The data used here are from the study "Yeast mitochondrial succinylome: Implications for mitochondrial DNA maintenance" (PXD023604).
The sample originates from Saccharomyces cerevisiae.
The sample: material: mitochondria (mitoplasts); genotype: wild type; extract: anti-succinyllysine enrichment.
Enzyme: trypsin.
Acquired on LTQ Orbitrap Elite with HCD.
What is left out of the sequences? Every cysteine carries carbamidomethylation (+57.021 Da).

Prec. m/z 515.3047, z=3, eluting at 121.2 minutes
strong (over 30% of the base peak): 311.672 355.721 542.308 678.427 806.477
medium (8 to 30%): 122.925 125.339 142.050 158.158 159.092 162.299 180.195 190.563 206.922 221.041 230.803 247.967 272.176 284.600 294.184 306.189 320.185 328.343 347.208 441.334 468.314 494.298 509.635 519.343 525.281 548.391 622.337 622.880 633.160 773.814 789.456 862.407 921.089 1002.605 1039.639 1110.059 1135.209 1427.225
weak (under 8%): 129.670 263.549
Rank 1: WIKNPVQAISLFK
Match confidence: 99%
Alternatives: -
Calculated monoisotopic mass: 1542.8922 Da
Backbone bonds with an ion: 7 of 12
Organism: Saccharomyces cerevisiae
Fragment matches:
294.184  y2
494.298  y4
678.427  y6
806.477  y7
1002.605  y9
622.880  y11(2+)
542.308  b4
320.185  b5(2+)
789.456  y7-NH3
525.281  b4-NH3
622.337  b5-NH3
311.672  b5-NH3(2+)
272.176  a2
509.635  prec-NH3(3+)
159.092  immonium W